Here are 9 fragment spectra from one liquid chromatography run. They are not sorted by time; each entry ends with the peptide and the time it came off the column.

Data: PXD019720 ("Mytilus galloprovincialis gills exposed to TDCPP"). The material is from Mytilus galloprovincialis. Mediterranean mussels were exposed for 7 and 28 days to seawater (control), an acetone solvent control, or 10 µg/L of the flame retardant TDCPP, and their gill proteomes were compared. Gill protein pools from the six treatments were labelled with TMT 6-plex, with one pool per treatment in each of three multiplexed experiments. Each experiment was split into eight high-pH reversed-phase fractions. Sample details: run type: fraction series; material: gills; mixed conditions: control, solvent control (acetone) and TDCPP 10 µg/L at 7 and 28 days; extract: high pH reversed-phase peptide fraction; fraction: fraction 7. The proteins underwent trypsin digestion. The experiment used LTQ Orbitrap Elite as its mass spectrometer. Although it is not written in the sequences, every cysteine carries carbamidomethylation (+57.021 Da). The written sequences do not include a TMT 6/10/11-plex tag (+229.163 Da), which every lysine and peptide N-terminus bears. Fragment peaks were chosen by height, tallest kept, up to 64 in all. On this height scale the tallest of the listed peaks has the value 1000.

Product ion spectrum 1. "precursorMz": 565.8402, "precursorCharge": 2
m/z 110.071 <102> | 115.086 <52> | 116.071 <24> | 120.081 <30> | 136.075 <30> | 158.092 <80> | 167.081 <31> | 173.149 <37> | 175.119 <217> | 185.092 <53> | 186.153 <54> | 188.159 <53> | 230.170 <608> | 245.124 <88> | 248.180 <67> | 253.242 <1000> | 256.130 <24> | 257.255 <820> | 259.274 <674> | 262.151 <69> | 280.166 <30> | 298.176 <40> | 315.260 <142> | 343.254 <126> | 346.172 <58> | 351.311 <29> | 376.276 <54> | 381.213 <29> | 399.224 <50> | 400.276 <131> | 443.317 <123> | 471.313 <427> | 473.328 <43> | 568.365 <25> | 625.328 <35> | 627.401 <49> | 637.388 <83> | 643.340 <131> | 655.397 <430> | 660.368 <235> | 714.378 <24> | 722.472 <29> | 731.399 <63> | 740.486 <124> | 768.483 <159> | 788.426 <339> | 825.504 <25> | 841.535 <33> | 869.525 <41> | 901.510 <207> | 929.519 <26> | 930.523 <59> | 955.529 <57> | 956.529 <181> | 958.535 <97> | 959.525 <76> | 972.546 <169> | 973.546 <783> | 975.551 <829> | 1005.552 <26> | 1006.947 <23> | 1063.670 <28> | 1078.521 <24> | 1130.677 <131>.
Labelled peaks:
m/z 230.170: tag ion
m/z 655.397: b5
m/z 471.313: b3
m/z 788.426: y8
m/z 660.368: y6
m/z 175.119: y1
m/z 768.483: b6
m/z 315.260: a1
m/z 400.276: b2
m/z 643.340: y6-NH3
m/z 1130.677: prec
m/z 343.254: b1
m/z 740.486: a6
m/z 443.317: a3
m/z 245.124: y2-NH3
m/z 637.388: b5-H2O
m/z 158.092: y1-NH3
m/z 262.151: y2
m/z 731.399: y7
m/z 346.172: y3-NH3
m/z 399.224: int PSLT
m/z 627.401: a5
m/z 869.525: b7
m/z 298.176: int PSL
m/z 841.535: a7
m/z 280.166: int PSL-H2O
m/z 568.365: b4
m/z 714.378: y7-NH3
m/z 256.130: int APS
Sequences that fit:
  LGAPSLTSR (99%)
RT: 88.3 min

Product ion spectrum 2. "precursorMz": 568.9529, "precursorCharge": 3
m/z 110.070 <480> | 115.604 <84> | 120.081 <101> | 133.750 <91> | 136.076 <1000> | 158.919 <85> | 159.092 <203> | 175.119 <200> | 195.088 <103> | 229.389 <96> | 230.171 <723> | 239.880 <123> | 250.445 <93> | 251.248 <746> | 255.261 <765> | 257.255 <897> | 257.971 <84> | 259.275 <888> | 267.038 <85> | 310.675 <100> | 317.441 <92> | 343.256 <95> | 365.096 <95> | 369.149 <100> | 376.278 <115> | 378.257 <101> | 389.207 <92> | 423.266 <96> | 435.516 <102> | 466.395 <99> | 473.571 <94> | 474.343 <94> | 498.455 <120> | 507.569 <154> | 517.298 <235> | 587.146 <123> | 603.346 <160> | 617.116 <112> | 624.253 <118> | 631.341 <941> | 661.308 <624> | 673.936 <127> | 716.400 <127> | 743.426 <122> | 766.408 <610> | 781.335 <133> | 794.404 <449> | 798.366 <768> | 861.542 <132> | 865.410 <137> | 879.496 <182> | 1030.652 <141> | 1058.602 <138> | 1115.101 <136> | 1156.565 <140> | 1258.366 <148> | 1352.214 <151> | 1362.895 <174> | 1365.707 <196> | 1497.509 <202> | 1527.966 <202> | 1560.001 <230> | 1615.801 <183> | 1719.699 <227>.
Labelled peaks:
m/z 136.076: imm Y
m/z 631.341: b3
m/z 798.366: y6
m/z 230.171: tag ion
m/z 661.308: y5
m/z 766.408: a4
m/z 110.070: imm H
m/z 794.404: b4
m/z 517.298: b2
m/z 159.092: imm W
m/z 175.119: y1
m/z 603.346: a3
m/z 781.335: y6-NH3
Sequences that fit:
  WTNYLHGWQDR (99%)
RT: 132.4 min

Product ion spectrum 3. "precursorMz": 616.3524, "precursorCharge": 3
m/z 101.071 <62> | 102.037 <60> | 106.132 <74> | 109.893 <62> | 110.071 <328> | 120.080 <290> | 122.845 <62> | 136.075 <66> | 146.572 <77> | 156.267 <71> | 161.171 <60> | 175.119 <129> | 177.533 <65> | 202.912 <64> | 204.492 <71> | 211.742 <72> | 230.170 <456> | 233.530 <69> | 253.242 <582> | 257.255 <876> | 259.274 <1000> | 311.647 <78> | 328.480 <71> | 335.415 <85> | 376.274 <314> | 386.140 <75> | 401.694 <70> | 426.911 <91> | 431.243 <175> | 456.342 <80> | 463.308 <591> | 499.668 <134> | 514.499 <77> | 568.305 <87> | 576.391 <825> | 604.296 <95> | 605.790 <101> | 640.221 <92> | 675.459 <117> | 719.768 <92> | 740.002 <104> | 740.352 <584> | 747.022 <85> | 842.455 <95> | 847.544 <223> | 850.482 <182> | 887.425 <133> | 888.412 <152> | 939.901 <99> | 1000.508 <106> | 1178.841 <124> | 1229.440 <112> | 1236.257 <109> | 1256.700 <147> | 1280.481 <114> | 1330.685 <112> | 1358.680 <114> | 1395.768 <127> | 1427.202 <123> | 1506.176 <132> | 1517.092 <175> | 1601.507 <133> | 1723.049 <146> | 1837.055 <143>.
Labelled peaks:
m/z 576.391: y3
m/z 463.308: y2
m/z 740.352: b5
m/z 230.170: tag ion
m/z 110.071: imm H
m/z 376.274: y1
m/z 120.080: imm F
m/z 847.544: y6
m/z 431.243: b2
m/z 887.425: b6
m/z 675.459: y4
m/z 1000.508: b7
m/z 568.305: b3
Sequences that fit:
  NSHGDFLATVLSK (99%)
RT: 137.2 min

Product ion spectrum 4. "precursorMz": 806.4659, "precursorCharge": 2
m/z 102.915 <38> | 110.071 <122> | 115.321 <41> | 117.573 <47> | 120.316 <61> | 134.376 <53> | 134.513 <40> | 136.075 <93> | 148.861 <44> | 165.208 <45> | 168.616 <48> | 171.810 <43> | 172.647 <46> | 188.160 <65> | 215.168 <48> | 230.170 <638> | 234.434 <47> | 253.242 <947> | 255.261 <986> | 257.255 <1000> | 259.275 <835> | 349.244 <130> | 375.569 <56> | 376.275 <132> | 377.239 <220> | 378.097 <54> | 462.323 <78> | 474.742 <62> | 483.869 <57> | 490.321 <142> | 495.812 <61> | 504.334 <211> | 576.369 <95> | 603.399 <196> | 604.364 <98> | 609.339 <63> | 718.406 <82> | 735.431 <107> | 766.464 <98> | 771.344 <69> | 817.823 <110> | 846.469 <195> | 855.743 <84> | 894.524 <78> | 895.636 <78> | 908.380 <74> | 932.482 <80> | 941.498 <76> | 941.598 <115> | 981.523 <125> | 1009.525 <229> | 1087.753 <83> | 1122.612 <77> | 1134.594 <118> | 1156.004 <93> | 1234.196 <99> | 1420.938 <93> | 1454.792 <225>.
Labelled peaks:
m/z 230.170: tag ion
m/z 1009.525: b6
m/z 377.239: b1
m/z 504.334: y2
m/z 603.399: y3
m/z 846.469: b5
m/z 490.321: b2
m/z 376.275: y1
m/z 349.244: a1
m/z 766.464: y4
m/z 604.364: b3
m/z 576.369: a3
m/z 136.075: imm Y
m/z 718.406: b4
m/z 462.323: a2
m/z 894.524: y5
m/z 1122.612: y7
Sequences that fit:
  FLNNQYVQK (99%)
RT: 119.4 min

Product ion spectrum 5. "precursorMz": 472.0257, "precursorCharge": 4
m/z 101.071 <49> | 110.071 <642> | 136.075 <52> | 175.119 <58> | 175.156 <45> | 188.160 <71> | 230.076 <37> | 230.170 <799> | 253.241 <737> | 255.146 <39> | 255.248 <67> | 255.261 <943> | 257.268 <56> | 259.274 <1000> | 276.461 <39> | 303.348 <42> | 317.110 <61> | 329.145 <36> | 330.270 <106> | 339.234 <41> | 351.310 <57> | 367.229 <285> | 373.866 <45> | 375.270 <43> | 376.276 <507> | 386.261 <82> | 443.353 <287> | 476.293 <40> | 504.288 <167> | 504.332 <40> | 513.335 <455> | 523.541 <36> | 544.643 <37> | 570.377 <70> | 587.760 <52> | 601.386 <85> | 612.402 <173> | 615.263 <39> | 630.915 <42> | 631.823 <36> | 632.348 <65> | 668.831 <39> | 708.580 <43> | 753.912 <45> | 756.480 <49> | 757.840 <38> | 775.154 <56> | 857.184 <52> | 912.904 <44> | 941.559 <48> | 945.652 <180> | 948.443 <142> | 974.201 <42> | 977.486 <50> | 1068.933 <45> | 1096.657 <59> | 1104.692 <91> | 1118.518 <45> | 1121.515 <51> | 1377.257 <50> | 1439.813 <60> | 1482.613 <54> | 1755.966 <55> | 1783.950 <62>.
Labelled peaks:
m/z 230.170: tag ion
m/z 110.071: imm H
m/z 376.276: y1
m/z 513.335: y2
m/z 367.229: b1
m/z 612.402: y3
m/z 504.288: b2
m/z 948.443: b6
m/z 632.348: b3
m/z 317.110: int SND
m/z 101.071: imm Q
m/z 339.234: a1
m/z 476.293: a2
m/z 329.145: int NDV
Sequences that fit:
  HHQSNDVILVHK (99%)
RT: 45.9 min

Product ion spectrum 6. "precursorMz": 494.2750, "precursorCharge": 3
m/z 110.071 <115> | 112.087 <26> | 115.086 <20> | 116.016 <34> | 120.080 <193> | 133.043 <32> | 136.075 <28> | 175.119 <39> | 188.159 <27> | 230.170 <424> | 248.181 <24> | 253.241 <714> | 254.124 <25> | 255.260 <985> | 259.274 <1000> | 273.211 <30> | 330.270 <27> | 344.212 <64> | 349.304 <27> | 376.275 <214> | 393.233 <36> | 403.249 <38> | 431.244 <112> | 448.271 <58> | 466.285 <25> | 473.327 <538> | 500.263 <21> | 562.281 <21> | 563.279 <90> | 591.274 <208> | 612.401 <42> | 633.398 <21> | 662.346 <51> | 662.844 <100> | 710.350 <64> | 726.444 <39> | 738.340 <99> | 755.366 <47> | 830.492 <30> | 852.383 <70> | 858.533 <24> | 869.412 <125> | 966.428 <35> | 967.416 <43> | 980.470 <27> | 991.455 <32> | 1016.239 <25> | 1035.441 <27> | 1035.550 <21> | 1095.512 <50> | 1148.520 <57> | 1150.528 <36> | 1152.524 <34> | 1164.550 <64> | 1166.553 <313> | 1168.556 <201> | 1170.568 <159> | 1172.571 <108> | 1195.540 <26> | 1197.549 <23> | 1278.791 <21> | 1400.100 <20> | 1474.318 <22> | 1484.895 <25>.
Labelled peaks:
m/z 473.327: y2
m/z 230.170: tag ion
m/z 376.275: y1
m/z 591.274: b3
m/z 120.080: imm F
m/z 431.244: b2
m/z 738.340: b4
m/z 563.279: a3
m/z 852.383: b5
m/z 710.350: a4
m/z 344.212: b1
m/z 612.401: y3-NH3
m/z 726.444: y4-NH3
m/z 403.249: a2
m/z 133.043: imm C(cam)
m/z 991.455: b6-NH3
m/z 112.087: imm R-NH3
Sequences that fit:
  NSCFNRPK (99%)
RT: 43.9 min

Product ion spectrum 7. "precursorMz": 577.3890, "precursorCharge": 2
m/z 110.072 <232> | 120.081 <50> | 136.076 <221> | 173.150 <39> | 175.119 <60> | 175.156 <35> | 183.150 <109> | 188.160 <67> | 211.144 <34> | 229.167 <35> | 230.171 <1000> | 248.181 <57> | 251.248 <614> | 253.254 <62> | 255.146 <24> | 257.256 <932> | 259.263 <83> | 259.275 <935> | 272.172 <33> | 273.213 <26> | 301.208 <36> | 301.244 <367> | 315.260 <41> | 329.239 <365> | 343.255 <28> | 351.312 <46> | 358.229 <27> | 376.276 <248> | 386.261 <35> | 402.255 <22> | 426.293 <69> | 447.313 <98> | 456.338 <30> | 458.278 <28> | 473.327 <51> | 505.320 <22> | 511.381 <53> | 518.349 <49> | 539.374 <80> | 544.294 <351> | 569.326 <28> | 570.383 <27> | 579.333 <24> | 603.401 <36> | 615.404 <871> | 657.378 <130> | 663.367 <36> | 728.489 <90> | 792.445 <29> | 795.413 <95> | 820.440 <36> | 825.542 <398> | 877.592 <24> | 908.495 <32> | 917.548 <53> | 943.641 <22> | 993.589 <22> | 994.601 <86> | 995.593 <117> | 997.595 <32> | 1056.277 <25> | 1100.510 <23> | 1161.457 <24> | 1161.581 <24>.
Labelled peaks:
m/z 230.171: tag ion
m/z 615.404: y4
m/z 825.542: y6
m/z 301.244: a1
m/z 329.239: b1
m/z 376.276: y1
m/z 447.313: y2
m/z 728.489: y5
m/z 539.374: b3
m/z 426.293: b2
m/z 511.381: a3
m/z 518.349: y3
Sequences that fit:
  VPIPAAK (99%)
Further peaks fit a co-eluting peptide: QADLYISEGLHPR (3+, m/z 576.65): y1 175.119, y2 272.172, b3 544.294, y5 579.333, b4 657.378, y7 795.413, b5 820.440, y8 908.495
RT: 102.2 min

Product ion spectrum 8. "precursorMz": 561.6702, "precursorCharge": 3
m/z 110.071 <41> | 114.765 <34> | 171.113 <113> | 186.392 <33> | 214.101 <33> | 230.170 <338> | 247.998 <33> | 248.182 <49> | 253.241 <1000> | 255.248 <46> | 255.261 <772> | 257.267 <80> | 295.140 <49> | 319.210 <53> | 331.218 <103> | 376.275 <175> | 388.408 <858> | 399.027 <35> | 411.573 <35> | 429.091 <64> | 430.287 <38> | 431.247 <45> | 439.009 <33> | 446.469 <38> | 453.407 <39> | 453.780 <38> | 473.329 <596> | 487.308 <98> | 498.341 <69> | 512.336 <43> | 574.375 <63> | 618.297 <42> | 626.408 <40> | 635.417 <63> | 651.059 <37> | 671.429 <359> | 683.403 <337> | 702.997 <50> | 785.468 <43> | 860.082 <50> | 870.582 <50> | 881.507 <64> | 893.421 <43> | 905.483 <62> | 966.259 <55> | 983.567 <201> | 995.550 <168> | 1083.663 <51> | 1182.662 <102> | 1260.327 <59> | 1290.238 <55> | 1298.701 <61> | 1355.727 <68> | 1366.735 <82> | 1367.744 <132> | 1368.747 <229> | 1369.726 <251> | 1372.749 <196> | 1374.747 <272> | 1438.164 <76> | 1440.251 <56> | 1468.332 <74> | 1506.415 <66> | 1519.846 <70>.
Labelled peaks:
m/z 473.329: y2
m/z 671.429: y4
m/z 230.170: tag ion
m/z 683.403: b5-NH3
m/z 983.567: y7
m/z 376.275: y1
m/z 995.550: b8-NH3
m/z 331.218: b1
m/z 487.308: b3
m/z 881.507: b7-NH3
m/z 574.375: y3
m/z 785.468: y5
m/z 430.287: b2
Sequences that fit:
  TVGGRPTNPTPK (99%)
RT: 47.9 min

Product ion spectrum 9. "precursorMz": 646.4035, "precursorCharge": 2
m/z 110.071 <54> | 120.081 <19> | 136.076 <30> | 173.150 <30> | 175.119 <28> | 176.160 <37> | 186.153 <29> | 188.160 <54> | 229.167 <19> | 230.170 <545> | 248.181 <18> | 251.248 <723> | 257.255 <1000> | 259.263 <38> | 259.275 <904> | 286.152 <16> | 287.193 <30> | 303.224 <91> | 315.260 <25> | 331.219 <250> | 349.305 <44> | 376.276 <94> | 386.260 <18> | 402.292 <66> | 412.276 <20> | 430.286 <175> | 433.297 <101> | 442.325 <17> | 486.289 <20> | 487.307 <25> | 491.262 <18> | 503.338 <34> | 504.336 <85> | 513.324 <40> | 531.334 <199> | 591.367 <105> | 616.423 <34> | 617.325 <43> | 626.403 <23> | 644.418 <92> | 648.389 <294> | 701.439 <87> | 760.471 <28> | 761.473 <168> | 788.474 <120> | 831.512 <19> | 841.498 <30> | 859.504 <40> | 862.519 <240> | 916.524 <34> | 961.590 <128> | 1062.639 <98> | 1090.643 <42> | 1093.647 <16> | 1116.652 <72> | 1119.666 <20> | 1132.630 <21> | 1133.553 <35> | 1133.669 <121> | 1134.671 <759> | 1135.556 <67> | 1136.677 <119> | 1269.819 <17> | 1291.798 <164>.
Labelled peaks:
m/z 230.170: tag ion
m/z 648.389: y5
m/z 331.219: b1
m/z 862.519: y7
m/z 531.334: b3
m/z 430.286: b2
m/z 761.473: y6
m/z 1291.798: prec
m/z 961.590: y8
m/z 788.474: b6
m/z 591.367: y4
m/z 433.297: y2
m/z 376.276: y1
m/z 644.418: b4
m/z 303.224: a1
m/z 701.439: b5
m/z 504.336: y3
m/z 402.292: a2
m/z 859.504: b7
m/z 513.324: b3-H2O
m/z 616.423: a4
m/z 916.524: b8
m/z 503.338: a3
m/z 841.498: b7-H2O
m/z 487.307: y3-NH3
m/z 626.403: b4-H2O
m/z 412.276: b2-H2O
m/z 831.512: a7
Sequences that fit:
  TVTIGSAGK (99%)
RT: 84.4 min